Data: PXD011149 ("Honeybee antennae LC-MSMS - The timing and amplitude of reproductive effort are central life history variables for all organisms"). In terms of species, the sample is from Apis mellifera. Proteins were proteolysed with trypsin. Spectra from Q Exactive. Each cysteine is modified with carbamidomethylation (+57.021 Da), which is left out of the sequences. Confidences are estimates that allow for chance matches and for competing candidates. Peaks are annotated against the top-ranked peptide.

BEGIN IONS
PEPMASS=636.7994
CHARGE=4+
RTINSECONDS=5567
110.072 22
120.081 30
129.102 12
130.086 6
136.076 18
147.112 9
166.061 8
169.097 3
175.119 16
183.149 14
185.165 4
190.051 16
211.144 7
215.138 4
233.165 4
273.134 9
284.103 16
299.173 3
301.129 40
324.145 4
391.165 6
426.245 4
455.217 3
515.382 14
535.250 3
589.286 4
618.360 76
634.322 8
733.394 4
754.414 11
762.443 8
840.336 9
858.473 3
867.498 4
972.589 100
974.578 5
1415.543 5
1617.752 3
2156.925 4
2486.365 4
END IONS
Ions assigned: 147.112: y1, 535.250: y4, 634.322: y5, 733.394: y6, 324.145: b2, 840.336: b8, 129.102: y1-H2O, 130.086: y1-NH3, 110.072: imm H, 120.081: imm F, 136.076: imm Y
Peptide: HWGNSGSNFNEYHAPIVVEQMK
Confidence: probable
Modifications: none; Chemical formula: C113H162N32O34S; Mass error: +1.3 ppm; Bond coverage: 6 of 21; Measured neutral mass: 2543.168 Da; Residues the ladder does not order: H1-W2, G3-N8, F9-I16, E19-M21